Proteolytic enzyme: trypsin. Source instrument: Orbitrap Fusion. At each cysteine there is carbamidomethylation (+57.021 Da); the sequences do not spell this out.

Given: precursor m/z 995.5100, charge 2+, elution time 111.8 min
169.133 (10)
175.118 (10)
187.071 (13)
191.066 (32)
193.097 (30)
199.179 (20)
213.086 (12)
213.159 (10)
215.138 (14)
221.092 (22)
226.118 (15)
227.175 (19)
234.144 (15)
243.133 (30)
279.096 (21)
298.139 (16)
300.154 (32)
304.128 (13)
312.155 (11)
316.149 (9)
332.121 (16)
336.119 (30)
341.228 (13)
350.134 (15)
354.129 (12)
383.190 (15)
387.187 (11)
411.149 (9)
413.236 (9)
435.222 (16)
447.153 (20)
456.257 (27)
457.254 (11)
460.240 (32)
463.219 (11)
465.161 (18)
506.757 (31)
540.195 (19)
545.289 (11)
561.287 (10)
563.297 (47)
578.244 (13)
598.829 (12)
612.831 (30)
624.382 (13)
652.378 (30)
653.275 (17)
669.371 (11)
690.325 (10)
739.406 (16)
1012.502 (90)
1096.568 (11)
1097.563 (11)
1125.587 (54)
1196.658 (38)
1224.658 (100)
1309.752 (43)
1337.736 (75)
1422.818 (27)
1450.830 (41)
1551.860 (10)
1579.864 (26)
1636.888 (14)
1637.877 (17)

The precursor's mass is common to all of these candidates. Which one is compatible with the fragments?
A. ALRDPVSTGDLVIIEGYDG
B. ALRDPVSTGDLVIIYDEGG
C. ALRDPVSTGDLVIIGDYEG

ALRDPVSTGDLVIIEGYDG, listed as A.

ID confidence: secure, 99%
What each peak is: internal EG 187.07, y2 191.07, internal GY-CO 193.10, internal II-CO 199.18, internal DP 213.09, internal LV 213.16, internal IE-CO 215.14, internal GY 221.09, internal II 227.18, internal IE 243.13, internal YD 279.10, internal IEG 300.15, internal DPV 312.16, internal EGY-H2O 332.12, y3-H2O 336.12, b3 341.23, internal EGY 350.13, y3 354.13, internal TGDL 387.19, y4 411.15, internal IIEG 413.24, b4 456.26, internal IEGY 463.22, internal EGYD 465.16, b10++ 506.76, y5 540.20, b11++ 563.30, b12++ 612.83, a6 624.38, b6 652.38, y6 653.28, b13++ 669.37, b7 739.41, b10 1012.50, b11 1125.59, a12 1196.66, b12 1224.66, b13 1337.74, a14 1422.82, b14 1450.83, a15 1551.86, b15 1579.86, b16 1636.89, b16 13C 1637.88